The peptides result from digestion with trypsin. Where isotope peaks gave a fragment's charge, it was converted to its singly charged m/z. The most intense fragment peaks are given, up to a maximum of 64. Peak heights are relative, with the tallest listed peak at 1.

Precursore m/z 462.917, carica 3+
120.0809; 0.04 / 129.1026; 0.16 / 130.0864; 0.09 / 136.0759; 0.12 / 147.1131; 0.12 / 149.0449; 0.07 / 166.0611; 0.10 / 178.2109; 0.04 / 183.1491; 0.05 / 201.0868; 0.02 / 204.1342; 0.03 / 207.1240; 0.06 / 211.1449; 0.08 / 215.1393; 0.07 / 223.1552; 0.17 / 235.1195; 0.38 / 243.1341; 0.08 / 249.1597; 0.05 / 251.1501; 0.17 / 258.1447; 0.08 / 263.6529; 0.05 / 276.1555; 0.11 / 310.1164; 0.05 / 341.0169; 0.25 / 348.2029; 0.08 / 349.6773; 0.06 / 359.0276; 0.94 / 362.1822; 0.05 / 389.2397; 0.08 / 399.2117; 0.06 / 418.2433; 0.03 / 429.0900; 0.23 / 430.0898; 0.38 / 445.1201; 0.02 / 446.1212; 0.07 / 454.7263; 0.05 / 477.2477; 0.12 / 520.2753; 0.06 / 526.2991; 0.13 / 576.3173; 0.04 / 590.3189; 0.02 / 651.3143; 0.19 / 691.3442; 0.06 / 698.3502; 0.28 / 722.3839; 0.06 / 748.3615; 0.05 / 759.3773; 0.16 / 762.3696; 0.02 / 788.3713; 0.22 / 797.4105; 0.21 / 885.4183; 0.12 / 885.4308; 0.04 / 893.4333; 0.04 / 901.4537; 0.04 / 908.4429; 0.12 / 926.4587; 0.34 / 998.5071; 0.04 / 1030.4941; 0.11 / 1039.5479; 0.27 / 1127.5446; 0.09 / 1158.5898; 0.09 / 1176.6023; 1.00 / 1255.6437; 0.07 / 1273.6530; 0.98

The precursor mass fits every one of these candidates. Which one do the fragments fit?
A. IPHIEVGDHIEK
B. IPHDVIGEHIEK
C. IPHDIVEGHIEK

Option A: IPHIEVGDHIEK. The matched b and y ions number 17 for A, 12 for B and 13 for C.

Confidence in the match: 99%
Fragment matches: y1-H2O 129.1026, y1-NH3 130.0864, y1 147.1131, a2 183.1491, PH-CO internal 207.1240, b2 211.1449, IE-CO internal 215.1393, HI-CO internal 223.1552, PH internal 235.1195, IE internal 243.1341, HI internal 251.1501, y2-H2O 258.1447, y4++ 263.6529, y2 276.1555, GDH internal 310.1164, b3 348.2029, y6++ 349.6773, y3 389.2397, y7++ 399.2117, y8-H2O++ 454.7263, PHIE internal 477.2477, y9++ 520.2753, y4 526.2991, PHIEV internal 576.3173, y6 698.3502, y7 797.4105, y8-H2O 908.4429, y8 926.4587, b9 998.5071, y9 1039.5479, y10-H2O 1158.5898, y10 1176.6023, y11-H2O 1255.6437, y11 1273.6530